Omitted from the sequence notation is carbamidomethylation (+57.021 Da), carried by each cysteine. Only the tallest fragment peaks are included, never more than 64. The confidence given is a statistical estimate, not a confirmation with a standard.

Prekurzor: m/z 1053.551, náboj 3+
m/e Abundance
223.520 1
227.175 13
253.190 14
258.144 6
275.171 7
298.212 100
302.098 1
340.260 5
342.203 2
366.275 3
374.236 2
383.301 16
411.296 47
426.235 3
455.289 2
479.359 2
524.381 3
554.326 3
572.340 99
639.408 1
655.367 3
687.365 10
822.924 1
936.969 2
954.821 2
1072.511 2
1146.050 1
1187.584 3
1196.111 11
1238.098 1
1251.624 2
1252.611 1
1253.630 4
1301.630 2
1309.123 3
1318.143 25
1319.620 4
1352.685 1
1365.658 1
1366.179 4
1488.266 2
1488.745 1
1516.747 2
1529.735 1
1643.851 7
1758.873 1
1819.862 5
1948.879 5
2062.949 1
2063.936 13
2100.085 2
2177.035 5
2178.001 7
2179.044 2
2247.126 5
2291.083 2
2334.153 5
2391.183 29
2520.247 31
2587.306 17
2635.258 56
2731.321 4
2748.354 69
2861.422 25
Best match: IALLLDEGSFVEIDKYVTHRGDDPTVQK
Confidence: 98%
Modifications: none
Elemental formula: C141H224N36O46
Monoisotopic mass: 3157.6295 Da
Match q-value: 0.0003
Residues the ladder does not order: I1-L3, V11-I13, K15-Y16, T18-D22, P24-T25, Q27-K28
Marked peaks:
- 275.171: y2
- 374.236: y3
- 572.340: y5
- 687.365: y6
- 1253.630: y11
- 1352.685: y12
- 1643.851: y14
- 1758.873: y15
- 2100.085: y18
- 2247.126: y19
- 2334.153: y20
- 2391.183: y21
- 1196.111: y21^2
- 2520.247: y22
- 2635.258: y23
- 1318.143: y23^2
- 2748.354: y24
- 2861.422: y25
- 298.212: b3
- 411.296: b4
- 524.381: b5
- 639.408: b6
- 2587.306: b23
- 258.144: y2-NH3
- 554.326: y5-H2O
- 1187.584: y21-NH3^2
- 1251.624: y22-H2O^2
- 1309.123: y23-H2O^2
- 2731.321: y24-NH3
- 1365.658: y24-H2O^2
- 1366.179: y24-NH3^2
- 383.301: a4
- 227.175: internal-LL
- 302.098: internal-DEG
- 340.260: internal-LLL
- 342.203: internal-LLD
- 426.235: internal-PTVQ
- 455.289: internal-LLLD

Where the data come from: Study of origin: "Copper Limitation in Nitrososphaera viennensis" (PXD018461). The sample under study is from Nitrososphaera viennensis EN76. The study examines how the soil ammonia-oxidizing archaeon Nitrososphaera viennensis responds to copper limitation induced by the chelator TETA. Transcriptomics compared copper-limited and copper-replete cultures. Proteomics covered only two copper-limited cultures harvested on day 13, with no control proteomes. Recorded for this sample: strain: EN76; material: cells; treatment: copper limitation (TETA chelator); time: 13 days; extract: TRIzol protein extract. The peptides come from proteins digested with trypsin. Spectrometer: Q Exactive Plus. Where isotope peaks gave a fragment's charge, it was converted to its singly charged m/z.